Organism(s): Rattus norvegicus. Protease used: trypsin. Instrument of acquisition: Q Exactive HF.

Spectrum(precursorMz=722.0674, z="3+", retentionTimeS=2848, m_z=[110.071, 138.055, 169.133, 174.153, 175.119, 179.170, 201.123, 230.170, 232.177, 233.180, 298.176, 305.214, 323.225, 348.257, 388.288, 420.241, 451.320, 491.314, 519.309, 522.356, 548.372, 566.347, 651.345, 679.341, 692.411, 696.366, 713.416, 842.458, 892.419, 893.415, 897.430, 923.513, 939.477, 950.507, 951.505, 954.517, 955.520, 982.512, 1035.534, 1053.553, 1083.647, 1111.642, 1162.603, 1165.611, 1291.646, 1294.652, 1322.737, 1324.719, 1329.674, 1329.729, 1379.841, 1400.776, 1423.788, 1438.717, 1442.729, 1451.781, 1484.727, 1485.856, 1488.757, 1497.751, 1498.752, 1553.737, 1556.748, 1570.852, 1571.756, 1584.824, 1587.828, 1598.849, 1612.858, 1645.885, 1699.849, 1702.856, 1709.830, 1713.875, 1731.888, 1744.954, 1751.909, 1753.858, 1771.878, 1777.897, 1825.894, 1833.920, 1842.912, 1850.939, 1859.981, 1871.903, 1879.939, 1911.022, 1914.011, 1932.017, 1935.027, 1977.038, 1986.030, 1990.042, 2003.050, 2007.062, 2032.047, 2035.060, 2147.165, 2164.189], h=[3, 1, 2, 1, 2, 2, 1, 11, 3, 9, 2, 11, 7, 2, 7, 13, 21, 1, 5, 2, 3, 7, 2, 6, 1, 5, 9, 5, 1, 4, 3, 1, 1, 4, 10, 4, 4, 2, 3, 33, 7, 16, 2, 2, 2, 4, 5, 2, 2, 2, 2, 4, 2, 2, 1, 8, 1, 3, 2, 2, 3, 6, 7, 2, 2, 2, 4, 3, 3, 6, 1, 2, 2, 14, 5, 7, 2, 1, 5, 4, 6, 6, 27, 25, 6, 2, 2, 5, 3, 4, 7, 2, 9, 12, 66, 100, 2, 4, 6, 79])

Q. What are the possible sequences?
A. (+304.21)-DVC(+57.02)K(+304.21)PNEFDK(+304.21)
Conf.: firm, 99%
Close rivals: n/a

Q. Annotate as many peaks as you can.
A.
305.214 whole tag
420.241 b1
451.320 y1
491.314 a2
519.309 b2
566.347 y2
651.345 a3
679.341 b3
692.411 VC(+57.02)K(+304.21) internal
713.416 y3
842.458 y4
939.477 y5-NH3
1035.534 y6-H2O
1053.553 y6
1083.647 a4
1111.642 b4
1322.737 b6
1423.788 a7
1451.781 b7
1485.856 y7
1570.852 a8
1598.849 b8
1645.885 y8
1713.875 b9
1744.954 y9
2164.189 p